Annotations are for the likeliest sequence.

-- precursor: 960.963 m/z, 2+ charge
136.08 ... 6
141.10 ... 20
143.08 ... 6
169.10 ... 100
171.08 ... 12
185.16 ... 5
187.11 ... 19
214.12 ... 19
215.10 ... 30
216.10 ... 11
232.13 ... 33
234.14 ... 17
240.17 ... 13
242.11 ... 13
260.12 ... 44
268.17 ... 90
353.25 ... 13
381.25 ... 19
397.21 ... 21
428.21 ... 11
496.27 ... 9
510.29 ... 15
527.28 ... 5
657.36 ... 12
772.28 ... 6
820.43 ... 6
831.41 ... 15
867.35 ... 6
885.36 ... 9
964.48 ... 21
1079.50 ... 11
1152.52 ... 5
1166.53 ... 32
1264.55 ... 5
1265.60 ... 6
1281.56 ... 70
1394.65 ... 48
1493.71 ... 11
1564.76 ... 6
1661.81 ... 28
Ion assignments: 234.14 y2 +SK; 397.21 y3 +Y; 510.29 y4 +L; 657.36 y5 +F; 820.43 y6 +Y; 964.48 y8 +GS; 1079.50 y9 +D; 1166.53 y10 +S; 1281.56 y11 +D; 1394.65 y12 +L; 1493.71 y13 +V; 1564.76 y14 +A; 1661.81 y15 +P; 831.41 y15^2; 260.12 b2 +(cam)-TT; 428.21 b4 +PA; 527.28 b5 +V; 242.11 b2-18; 232.13 a2; 141.10 PA-28 internal; 169.10 PA internal; 268.17 PAV internal; 381.25 PAVL internal; 496.27 PAVLD internal; 136.08 imm Y
Candidate sequences:
1. (cam)-TTPAVLDSDGSYFLYSK (tentative)
Observed mass: 1919.911 Da

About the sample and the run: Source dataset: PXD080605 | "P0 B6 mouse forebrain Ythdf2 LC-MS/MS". Recorded for this sample: organism: Mus musculus; strain: C57BL/6; material: forebrain; time: postnatal day 0; genotype: wild type; treatment: IgG control pull-down; extract: co-immunoprecipitation, in-gel digest. Proteolytic enzyme: trypsin. Run on Q Exactive Plus, fragmented with HCD.